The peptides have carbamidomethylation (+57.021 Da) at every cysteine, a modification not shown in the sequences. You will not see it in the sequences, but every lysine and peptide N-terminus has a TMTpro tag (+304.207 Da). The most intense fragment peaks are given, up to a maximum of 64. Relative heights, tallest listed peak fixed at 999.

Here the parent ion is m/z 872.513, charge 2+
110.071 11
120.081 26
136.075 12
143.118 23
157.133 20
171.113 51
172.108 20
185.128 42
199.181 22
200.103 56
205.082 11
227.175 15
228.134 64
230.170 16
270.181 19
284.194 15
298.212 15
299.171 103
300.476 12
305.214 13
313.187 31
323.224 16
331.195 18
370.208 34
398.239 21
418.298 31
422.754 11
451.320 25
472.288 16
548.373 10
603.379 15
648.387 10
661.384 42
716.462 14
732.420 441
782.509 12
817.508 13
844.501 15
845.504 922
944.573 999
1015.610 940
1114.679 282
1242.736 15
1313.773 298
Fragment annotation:
m/z 205.082: y2 +AD
m/z 418.298: b1 +I
m/z 661.384: b3 +NE
m/z 732.420: b4 +A
m/z 845.504: b5 +I
m/z 944.573: b6 +V
m/z 1015.610: b7 +A
m/z 1114.679: b8 +V
m/z 1242.736: b9 +Q
m/z 1313.773: b10 +A
m/z 817.508: a5
m/z 143.118: int(VA-CO)
m/z 157.133: int(AI-CO)
m/z 171.113: int(VA)
m/z 172.108: int(QA-CO)
m/z 185.128: int(AI)
m/z 199.181: int(II-CO)
m/z 200.103: int(QA)
m/z 227.175: int(II)
m/z 228.134: int(VQ)
m/z 270.181: int(VAV)
m/z 284.194: int(AIV)
m/z 298.212: int(AII)
m/z 299.171: int(AVQ)
m/z 313.187: int(QAI)
m/z 370.208: int(AVQA)
m/z 398.239: int(VAVQ)
m/z 305.214: intact tag
First choice: INEAIVAVQAIIAD
Confidence in the match: 0.99
Chemical formula: C72[13C]7H135N17[15N]2O24; Matched intensity: 95%; Bonds covered: 10 of 13; Protein: RNA transcription, translation and transport factor protein (RTRAF, A0A9F2WEH4); Organism: Python bivittatus; Order not fixed by the main ion series: N2-E3, A13-D14

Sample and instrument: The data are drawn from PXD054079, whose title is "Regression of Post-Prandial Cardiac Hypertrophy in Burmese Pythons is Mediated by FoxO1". Sample origin: Python bivittatus. The sample: material: heart ventricle tissue; mixed: pooled feeding timepoints (TMT multiplex). Protein cleavage by trypsin. MS used: Q Exactive HF-X. The peak lists were processed by MaxQuant, which moves fragments of known charge to their 1+ m/z.